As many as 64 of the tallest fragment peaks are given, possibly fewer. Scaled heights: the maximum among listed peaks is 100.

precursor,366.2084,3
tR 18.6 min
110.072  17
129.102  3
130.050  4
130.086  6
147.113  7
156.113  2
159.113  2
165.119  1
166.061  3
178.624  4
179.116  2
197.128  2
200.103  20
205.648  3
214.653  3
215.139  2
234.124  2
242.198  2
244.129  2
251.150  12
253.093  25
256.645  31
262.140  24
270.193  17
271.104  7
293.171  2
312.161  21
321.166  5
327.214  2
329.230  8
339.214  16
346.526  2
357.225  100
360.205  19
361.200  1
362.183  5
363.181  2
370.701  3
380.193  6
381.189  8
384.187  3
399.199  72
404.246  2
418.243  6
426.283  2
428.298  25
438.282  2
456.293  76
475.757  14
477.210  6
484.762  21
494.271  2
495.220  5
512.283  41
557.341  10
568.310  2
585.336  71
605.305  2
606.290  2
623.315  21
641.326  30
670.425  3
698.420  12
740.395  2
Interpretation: RLSVEIHDK - 99%
PTMs: none; Formula: C47H81N15O15; Calculated mass: 1095.6037 Da; Cleavages seen: 7 of 8; Observed mass: 1095.603 Da
Fragment assignments:
357.225  b3
456.293  b4
399.199  y3
585.336  b5
512.283  y4
256.645  y4^2
641.326  y5
428.298  a4
253.093  internal-HD
262.140  y2
312.161  y5-H2O^2
623.315  y5-H2O
200.103  y3^2
360.205  p-H2O^3
270.193  b2
110.072  imm H
339.214  b3-H2O
475.757  b8^2
698.420  b6
251.150  internal-IH
557.341  a5
381.189  y3-H2O
329.230  a3
147.113  y1
130.086  y1-NH3
418.243  b7^2
380.193  internal-EIH
321.166  y5^2
495.220  internal-EIHD
362.183  internal-EIH-H2O
129.102  y1-H2O
670.425  a6
370.701  y6^2
494.271  y4-H2O
242.198  a2
568.310  b5-NH3
438.282  b4-H2O
740.395  y6
244.129  y2-H2O
293.171  b5^2
179.116  b3^2

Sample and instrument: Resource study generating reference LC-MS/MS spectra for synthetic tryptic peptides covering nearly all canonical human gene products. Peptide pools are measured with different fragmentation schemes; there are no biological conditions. Sample conditions: run type: standard. Which fragmentation method? HCD. Source: synthetic peptides.